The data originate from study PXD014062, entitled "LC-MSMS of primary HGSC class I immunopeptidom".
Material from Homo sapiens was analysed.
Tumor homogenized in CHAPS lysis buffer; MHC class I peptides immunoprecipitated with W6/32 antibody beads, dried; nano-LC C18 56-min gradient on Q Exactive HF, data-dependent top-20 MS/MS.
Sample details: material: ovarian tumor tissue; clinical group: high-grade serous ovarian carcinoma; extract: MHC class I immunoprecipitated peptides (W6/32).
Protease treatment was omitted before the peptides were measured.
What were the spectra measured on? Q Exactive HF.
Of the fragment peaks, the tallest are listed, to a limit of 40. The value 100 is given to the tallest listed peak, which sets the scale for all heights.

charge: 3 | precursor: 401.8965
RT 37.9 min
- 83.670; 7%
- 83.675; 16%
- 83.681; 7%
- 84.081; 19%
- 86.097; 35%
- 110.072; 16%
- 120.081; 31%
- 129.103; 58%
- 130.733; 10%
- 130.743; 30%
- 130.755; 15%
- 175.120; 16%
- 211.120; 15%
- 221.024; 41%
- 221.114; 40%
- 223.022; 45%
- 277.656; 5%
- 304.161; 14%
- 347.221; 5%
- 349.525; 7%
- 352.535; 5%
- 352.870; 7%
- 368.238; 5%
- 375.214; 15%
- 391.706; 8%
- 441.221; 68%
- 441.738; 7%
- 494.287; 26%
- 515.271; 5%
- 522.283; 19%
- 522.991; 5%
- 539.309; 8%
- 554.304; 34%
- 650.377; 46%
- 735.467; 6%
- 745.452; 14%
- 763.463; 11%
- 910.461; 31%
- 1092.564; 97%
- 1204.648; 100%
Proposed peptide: ARFFKLHER
Confidence in the match: near certain
PTMs: none | Molecular formula: C56H86N18O12 | Calculated mass: 1202.6673 Da | Share of listed intensity explained: 46%
Ions assigned:
84.081: immonium K-NH3
86.097: immonium L/I
110.072: immonium H
120.081: immonium F
175.120: y1
211.120: b2-NH3
221.114: y3 2+
277.656: y4 2+
304.161: y2
347.221: a3
375.214: b3
441.221: y3
494.287: a4
522.283: b4
554.304: y4
650.377: b5
735.467: a6
745.452: b6-H2O
763.463: b6